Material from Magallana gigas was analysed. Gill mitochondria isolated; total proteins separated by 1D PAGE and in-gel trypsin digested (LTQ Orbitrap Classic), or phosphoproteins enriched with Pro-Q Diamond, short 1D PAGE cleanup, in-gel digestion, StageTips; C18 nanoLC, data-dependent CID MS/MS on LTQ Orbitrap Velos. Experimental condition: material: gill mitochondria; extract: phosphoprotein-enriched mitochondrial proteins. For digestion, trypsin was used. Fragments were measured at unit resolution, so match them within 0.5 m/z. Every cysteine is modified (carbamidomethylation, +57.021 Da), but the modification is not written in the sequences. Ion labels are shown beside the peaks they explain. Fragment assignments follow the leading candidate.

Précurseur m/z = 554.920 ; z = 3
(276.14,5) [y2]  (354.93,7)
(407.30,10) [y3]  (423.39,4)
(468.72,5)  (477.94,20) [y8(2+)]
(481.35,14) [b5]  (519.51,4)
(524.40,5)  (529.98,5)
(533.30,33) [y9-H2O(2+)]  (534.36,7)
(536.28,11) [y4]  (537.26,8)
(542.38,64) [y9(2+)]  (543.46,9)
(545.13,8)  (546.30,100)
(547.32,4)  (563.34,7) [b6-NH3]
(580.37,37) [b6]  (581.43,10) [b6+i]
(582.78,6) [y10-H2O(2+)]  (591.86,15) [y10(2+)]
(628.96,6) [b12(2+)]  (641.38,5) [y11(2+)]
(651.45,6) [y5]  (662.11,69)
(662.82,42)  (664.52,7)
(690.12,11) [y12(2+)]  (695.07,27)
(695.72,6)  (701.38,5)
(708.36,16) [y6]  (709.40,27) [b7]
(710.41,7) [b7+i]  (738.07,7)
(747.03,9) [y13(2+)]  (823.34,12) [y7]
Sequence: VANPVVEMDGDEMTR (confidence 99%)
Formula: C67H111N19O26S2; Calculated monoisotopic mass: 1661.7389 Da; Cleavages seen: 12 of 14; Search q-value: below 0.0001; Measured neutral mass: 1661.738 Da